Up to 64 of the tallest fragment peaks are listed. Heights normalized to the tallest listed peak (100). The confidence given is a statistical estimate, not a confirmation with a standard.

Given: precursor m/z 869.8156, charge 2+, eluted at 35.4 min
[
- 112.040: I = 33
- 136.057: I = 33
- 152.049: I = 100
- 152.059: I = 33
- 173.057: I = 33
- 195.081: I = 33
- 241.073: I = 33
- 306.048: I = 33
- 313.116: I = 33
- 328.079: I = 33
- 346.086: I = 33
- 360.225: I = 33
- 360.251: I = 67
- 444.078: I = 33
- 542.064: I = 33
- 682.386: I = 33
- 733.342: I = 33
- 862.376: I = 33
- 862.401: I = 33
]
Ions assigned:
b2: 173.057
y4: 360.225
y7: 733.342
y8: 862.376
Candidate: GDDDDDDEEEEDAAAK
Est. probability: 90%
Theoretical neutral mass: 1737.5973 Da; Share of listed intensity explained: 18%; Backbone bonds with an ion: 4 of 15; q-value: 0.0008; Species: Chlamydomonas reinhardtii; Order not shown by the fragments: G1-D2, D3-E8, E10-D12, A13-K16

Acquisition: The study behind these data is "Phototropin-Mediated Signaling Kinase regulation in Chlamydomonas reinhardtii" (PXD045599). The sample under study is from Chlamydomonas reinhardtii. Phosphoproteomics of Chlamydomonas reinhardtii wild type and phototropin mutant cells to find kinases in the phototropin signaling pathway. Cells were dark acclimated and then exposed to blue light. Digested with trypsin. MS/MS acquired on TripleTOF 5600.